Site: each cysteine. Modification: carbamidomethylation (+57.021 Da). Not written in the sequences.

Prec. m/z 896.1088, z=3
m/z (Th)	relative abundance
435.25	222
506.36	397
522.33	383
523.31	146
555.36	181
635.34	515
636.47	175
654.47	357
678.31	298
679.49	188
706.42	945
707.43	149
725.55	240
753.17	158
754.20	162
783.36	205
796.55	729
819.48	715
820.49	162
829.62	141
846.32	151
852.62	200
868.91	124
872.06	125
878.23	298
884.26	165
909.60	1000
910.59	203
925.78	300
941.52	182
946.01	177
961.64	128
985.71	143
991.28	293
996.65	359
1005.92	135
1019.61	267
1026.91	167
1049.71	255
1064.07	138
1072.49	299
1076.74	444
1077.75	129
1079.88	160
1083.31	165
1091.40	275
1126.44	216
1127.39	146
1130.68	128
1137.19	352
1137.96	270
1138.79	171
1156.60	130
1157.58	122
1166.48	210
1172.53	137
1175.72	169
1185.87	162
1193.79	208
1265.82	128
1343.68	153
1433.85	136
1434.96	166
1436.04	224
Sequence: (+26.02)-ESIAQVAAISAADEEVGSLIAEAMER
Assignment confidence: good, 90%
Other candidates: none
Modified residues: an acetaldehyde adduct on the N-terminus
Theoretical neutral mass: 2685.3167 Da
Mass error: -4.5 ppm
Explained intensity: 59%
Bonds covered: 18 of 25
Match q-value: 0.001
Order taken from the database: E1-I3, A11-D13, M24-R26
Peak annotations:
mz,ion
909.60,b9
706.42,y6
796.55,b8
819.48,y7
635.34,y5
1076.74,y10
506.36,y4
996.65,b10
654.47,b6
925.78,b19-H2O++
878.23,b18++
991.28,b20++
1091.40,b22++
1019.61,y9
1049.71,b11-H2O
725.55,b7
435.25,y3
1166.48,y23++
910.59,b9 isotope
555.36,b5
946.01,y18++
1175.72,y11
1026.91,b21++
820.49,y7 isotope
846.32,y16++
1433.85,y13
1077.75,y10 isotope
1130.68,y22++

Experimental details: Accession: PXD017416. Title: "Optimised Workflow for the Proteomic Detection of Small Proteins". This sample is of Bacillus subtilis subsp. subtilis str. 168 origin. Sample details: strain: 168 trp+; material: cells; extract: trypsin digest; method: LTQ Orbitrap Elite, CID. Enzyme used for proteolysis: trypsin. Precursor fragmentation: CID. The fragment scans are low resolution (about ±0.5 m/z).